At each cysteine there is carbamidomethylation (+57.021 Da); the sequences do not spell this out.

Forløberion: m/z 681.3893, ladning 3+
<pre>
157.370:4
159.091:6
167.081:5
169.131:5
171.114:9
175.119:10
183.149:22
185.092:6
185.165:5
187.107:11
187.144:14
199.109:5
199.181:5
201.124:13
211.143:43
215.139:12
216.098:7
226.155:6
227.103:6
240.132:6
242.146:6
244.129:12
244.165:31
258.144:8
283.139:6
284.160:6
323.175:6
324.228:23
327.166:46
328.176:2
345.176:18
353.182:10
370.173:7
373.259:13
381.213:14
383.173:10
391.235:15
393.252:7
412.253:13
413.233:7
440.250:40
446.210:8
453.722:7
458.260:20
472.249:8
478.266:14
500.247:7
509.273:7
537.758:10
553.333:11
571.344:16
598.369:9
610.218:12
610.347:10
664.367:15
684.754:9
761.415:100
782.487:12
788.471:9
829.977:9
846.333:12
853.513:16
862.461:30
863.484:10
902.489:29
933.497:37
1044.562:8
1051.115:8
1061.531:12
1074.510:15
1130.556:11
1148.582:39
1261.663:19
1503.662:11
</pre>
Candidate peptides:
1) SGVTIIPLISQATPSVSFPK (confident)
Modified residues: none; Calculated mass: 2041.1459 Da; Precursor error: +0.1 ppm; Explained intensity: 64%; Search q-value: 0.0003; Source protein: Malate dehydrogenase (g.17591, A0A1B6F1E5); Neutral mass: 2041.146 Da; Cleavage: one end was not made by the enzyme; Stretches of unproven order: S1-V3, P7-L8, S10-Q11, S15-V16, P19-K20
Matched peaks: [(761.415, "y7"), (327.166, "b4-H2O"), (211.143, "internal IP"), (440.250, "b5-H2O"), (1148.582, "y11"), (933.497, "y9"), (244.165, "y2"), (862.461, "y8"), (324.228, "internal IIP"), (183.149, "internal IP-CO"), (458.260, "b5"), (1261.663, "y12"), (345.176, "b4"), (571.344, "b6"), (391.235, "y3"), (664.367, "y6"), (478.266, "y4"), (187.144, "internal TI-CO"), (381.213, "y7^2"), (201.124, "internal VT"), (244.129, "b3"), (215.139, "internal TI"), (187.107, "internal SV"), (553.333, "b6-H2O"), (171.114, "internal TP-CO"), (258.144, "internal GVT"), (216.098, "internal SQ"), (185.092, "internal PS"), (284.160, "internal PSV"), (240.132, "internal GVT-H2O"), (226.155, "y2-H2O"), (167.081, "internal PS-H2O"), (199.109, "internal TP")]

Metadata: Peptides were produced with trypsin as the protease. Acquisition instrument: Orbitrap Fusion Lumos.